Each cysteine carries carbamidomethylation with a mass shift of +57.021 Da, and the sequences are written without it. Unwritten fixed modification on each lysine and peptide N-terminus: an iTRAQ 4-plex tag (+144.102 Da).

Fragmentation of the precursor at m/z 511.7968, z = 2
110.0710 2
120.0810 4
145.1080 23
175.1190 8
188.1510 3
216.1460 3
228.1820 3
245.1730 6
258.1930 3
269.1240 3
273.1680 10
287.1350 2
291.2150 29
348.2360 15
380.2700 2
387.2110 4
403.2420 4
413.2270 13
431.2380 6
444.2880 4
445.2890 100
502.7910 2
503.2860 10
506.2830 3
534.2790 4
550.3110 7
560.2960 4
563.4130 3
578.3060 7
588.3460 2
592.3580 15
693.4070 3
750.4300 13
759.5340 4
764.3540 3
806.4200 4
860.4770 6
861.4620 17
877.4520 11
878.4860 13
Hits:
#1 QGTFPGK (confidence 0.99)
Mods: only the fixed ones
Formula: C41[13C]6H75N11[15N]2O12
Precursor mass error: -0.9 ppm
Source protein: Cytochrome c oxidase subunit 6B2 (Cox6b2, Q80ZN9)
Taxon: Mus musculus
Precursor neutral mass: 1021.579 Da
Order not fixed by the main ion series: none
Annotation: y1 291.2150, y2 348.2360, y3 445.2890, y4 592.3580, y5 693.4070, y6 750.4300, b1 273.1680, b3 431.2380, b4 578.3060, b3-H2O 413.2270, b4-H2O 560.2960, a1 245.1730, a3 403.2420, a4 550.3110, precursor-H2O++ 502.7910, precursor-NH3++ 503.2860, immonium F 120.0810, cleaved tag 145.1080

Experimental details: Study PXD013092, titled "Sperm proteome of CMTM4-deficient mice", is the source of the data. Organism(s): Mus musculus. Sample conditions: material: sperm; itraq mix: Cmtm4 knockout and wild type. Digestion protease: trypsin. Source instrument: Q Exactive.